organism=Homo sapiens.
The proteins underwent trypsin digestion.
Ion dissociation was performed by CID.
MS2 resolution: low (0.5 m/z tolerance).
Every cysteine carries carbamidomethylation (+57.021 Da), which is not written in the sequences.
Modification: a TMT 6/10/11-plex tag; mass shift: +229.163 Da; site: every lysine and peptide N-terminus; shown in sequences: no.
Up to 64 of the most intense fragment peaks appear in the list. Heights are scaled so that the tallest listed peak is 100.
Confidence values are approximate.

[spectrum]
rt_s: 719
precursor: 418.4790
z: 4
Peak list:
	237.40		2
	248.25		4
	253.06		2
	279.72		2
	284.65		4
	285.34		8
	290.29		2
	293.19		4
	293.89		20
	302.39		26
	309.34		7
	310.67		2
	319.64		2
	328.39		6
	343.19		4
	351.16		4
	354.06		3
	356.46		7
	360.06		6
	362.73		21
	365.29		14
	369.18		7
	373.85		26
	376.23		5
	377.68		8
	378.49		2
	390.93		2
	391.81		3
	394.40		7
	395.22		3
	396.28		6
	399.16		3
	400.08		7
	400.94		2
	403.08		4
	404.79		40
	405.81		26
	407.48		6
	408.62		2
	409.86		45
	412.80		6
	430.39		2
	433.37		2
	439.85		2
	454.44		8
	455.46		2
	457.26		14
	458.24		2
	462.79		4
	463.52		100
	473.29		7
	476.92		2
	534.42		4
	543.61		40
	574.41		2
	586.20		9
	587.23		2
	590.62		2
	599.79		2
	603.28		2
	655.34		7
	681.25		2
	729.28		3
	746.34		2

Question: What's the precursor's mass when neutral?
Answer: 1669.887 Da, the result of (m/z minus 1.00728) times 4.

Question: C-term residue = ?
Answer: That is lysine (K).

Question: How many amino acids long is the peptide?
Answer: Number of residues: 10.

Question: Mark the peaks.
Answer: 293.89 is b3++ | 343.19 is b1 | 362.73 is y7+++ | 373.85 is b4++ | 376.23 is y1 | 404.79 is y5-H2O++ | 454.44 is y6-H2O++ | 457.26 is b2 | 458.24 is b2 isotope | 463.52 is y6++ | 473.29 is y2 | 543.61 is y7++ | 586.20 is b3 | 587.23 is b3 isotope | 746.34 is b4

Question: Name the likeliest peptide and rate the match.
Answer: LNECVDHTPK
Est. probability: 99%

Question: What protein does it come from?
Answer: Glutathione S-transferase omega-1 (GSTO1, P78417), residues 189 to 198.

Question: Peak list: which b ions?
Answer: b1, b2, b3 and b4.